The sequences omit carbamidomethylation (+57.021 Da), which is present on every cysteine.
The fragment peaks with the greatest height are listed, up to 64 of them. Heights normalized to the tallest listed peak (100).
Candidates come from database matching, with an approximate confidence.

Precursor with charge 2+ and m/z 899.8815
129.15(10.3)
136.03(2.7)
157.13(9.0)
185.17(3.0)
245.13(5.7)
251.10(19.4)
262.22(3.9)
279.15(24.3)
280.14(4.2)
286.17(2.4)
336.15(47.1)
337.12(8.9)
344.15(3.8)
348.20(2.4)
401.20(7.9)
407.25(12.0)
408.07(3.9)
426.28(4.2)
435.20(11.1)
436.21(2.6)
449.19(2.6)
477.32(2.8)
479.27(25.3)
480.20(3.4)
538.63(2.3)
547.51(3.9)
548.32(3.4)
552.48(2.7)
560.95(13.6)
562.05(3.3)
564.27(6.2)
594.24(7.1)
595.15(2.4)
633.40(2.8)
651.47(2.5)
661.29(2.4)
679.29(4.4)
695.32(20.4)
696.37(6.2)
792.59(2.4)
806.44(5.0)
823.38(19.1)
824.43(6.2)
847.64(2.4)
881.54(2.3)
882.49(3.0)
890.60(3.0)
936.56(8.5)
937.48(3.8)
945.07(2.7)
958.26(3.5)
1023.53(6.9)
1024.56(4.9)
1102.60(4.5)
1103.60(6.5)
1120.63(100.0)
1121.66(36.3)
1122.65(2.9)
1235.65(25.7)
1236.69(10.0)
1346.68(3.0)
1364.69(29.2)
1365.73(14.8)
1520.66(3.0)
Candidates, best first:
1) DYGVEDPSLQTDGCSR, 99%
PTMs: only the fixed ones
Molecular formula: C72H111N21O31S
Calculated mass: 1797.7476 Da
Precursor error: +0.5 ppm
Explained intensity: 83%
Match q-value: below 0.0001
Species: Toxoplasma gondii
Precursor neutral mass: 1797.748 Da
Interpreted peaks:
129.15(10.3) (unknown)
136.03(2.7) (immonium Y)
157.13(9.0) (y1-H2O)
185.17(3.0) (unknown)
245.13(5.7) (y2-NH3)
251.10(19.4) (a2)
262.22(3.9) (y2)
279.15(24.3) (b2)
280.14(4.2) (unknown)
286.17(2.4) (unknown)
336.15(47.1) (b3)
337.12(8.9) (unknown)
344.15(3.8) (unknown)
348.20(2.4) (unknown)
401.20(7.9) (unknown)
407.25(12.0) (a4)
408.07(3.9) (unknown)
426.28(4.2) (unknown)
435.20(11.1) (b4)
436.21(2.6) (b4 13C)
449.19(2.6) (unknown)
477.32(2.8) (unknown)
479.27(25.3) (y4)
480.20(3.4) (y4 13C)
538.63(2.3) (unknown)
547.51(3.9) (unknown)
548.32(3.4) (unknown)
552.48(2.7) (unknown)
560.95(13.6) (y10++)
562.05(3.3) (unknown)
564.27(6.2) (b5)
594.24(7.1) (y5)
595.15(2.4) (y5 13C)
633.40(2.8) (unknown)
651.47(2.5) (unknown)
661.29(2.4) (b6-H2O)
679.29(4.4) (b6)
695.32(20.4) (y6)
696.37(6.2) (y6 13C)
792.59(2.4) (unknown)
806.44(5.0) (y7-NH3)
823.38(19.1) (y7)
824.43(6.2) (y7 13C)
847.64(2.4) (unknown)
881.54(2.3) (unknown)
882.49(3.0) (unknown)
890.60(3.0) (unknown)
936.56(8.5) (y8)
937.48(3.8) (y8 13C)
945.07(2.7) (unknown)
958.26(3.5) (unknown)
1023.53(6.9) (y9)
1024.56(4.9) (y9 13C)
1102.60(4.5) (y10-H2O)
1103.60(6.5) (y10-NH3)
1120.63(100.0) (y10)
1121.66(36.3) (y10 13C)
1122.65(2.9) (unknown)
1235.65(25.7) (y11)
1236.69(10.0) (y11 13C)
1346.68(3.0) (y12-H2O)
1364.69(29.2) (y12)
1365.73(14.8) (y12 13C)
1520.66(3.0) (unknown)

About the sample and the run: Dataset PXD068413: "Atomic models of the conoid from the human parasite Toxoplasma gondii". Sample species: Toxoplasma gondii. For digestion, trypsin was used. Measured on Orbitrap Eclipse. Expect fragment mass errors of up to 0.5 m/z.